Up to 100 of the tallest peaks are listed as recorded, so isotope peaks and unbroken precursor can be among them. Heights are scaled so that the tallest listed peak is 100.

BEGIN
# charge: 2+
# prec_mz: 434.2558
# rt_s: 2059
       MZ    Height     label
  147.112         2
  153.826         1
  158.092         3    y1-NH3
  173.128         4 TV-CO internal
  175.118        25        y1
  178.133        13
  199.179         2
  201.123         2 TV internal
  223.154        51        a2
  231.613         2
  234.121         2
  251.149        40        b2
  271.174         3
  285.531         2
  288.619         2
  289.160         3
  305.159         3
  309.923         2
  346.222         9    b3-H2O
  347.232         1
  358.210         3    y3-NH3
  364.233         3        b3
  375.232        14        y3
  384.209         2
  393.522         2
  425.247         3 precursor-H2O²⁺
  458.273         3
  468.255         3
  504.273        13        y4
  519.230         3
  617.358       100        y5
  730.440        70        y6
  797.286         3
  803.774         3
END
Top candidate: HLIETVR (prob. 0.99)
Modifications: none | Elemental formula: C38H66N12O11 | Calculated monoisotopic mass: 866.4974 Da | Bond coverage: 5 of 6 | Organism: Arabidopsis thaliana | Precursor neutral mass: 866.497 Da

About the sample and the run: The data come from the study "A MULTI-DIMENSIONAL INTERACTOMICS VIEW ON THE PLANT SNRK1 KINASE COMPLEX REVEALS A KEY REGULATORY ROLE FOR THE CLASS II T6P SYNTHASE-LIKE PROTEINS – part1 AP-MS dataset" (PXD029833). Species of origin: Arabidopsis thaliana. The study maps the protein interaction landscape of the plant SnRK1 kinase complex in Arabidopsis. This part holds affinity purification–mass spectrometry runs of GSrhino-tagged SnRK1 subunits and interactors, expressed in cell cultures or seedlings, with some experiments using DSP cross-linking or digitonin. Protein digestion was performed with trypsin.